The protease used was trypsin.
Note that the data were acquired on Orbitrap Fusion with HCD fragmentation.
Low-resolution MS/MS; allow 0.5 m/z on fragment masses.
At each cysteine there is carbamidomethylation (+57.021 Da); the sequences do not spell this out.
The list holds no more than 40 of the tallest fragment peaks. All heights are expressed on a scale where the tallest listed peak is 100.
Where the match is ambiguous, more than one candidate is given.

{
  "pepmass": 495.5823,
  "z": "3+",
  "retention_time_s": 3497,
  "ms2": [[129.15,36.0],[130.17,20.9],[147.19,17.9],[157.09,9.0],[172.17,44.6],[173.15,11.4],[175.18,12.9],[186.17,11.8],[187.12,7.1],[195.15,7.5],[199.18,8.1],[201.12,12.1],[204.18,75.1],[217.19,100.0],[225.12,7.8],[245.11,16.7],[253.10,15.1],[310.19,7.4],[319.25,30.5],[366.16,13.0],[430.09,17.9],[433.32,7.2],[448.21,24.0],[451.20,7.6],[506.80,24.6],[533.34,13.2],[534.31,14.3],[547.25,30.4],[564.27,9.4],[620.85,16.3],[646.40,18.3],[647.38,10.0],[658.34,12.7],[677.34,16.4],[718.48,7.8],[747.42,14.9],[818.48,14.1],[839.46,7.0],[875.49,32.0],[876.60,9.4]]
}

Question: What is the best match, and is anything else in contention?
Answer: MLLDHGATVVEDGK (confidence 0.99)

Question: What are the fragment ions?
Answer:
- 217.19: a2
- 204.18: y2
- 129.15: y1-H2O
- 875.49: y9
- 319.25: y3
- 547.25: y5
- 506.80: y10 2+
- 448.21: y4
- 646.40: y6
- 147.19: y1
- 245.11: b2
- 677.34: y13 2+
- 620.85: y12 2+
- 747.42: y7
- 818.48: y8
- 186.17: y2-H2O
- 647.38: y6 iso1
- 564.27: y11 2+
- 876.60: y9 iso1
- 839.46: b8

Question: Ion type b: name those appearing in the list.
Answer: b2 and b8.